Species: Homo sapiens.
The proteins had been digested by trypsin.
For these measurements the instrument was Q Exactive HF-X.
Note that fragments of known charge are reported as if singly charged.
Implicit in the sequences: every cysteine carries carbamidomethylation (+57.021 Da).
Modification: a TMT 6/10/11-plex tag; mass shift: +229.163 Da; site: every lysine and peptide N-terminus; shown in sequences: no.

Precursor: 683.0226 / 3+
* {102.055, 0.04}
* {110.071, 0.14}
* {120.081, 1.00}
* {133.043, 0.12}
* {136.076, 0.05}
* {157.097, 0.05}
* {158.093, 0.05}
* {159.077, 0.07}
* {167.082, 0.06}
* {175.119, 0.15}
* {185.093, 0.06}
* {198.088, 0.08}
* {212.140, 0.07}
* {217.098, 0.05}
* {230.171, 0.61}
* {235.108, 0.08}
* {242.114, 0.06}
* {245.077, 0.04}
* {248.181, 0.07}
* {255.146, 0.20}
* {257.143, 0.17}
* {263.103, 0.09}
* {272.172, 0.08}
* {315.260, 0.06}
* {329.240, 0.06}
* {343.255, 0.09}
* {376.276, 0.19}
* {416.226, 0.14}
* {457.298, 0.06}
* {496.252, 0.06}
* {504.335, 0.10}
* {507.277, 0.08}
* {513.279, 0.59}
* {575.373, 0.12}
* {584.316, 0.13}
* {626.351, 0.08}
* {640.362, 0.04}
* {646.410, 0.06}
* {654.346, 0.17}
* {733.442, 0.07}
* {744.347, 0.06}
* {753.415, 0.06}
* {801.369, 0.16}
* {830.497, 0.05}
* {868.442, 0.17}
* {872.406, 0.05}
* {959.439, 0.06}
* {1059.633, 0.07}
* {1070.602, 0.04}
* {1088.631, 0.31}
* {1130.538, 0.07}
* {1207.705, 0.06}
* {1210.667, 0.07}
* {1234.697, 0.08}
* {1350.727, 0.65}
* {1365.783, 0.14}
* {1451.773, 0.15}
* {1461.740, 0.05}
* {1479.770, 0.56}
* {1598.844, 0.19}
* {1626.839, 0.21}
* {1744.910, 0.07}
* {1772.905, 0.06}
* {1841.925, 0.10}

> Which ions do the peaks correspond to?
120.081,immonium F
230.171,whole tag
376.276,y(1)
868.442,b(6)
654.346,b(4)
575.373,y(3)
504.335,y(2)
626.351,a(4)
507.277,b(3)
1130.538,b(8)
733.442,y(5)
753.415,b(5)
646.410,y(4)
136.076,immonium Y
830.497,y(6)

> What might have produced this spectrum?
* GYGFVDFDSPSAAQK (prob. 99%)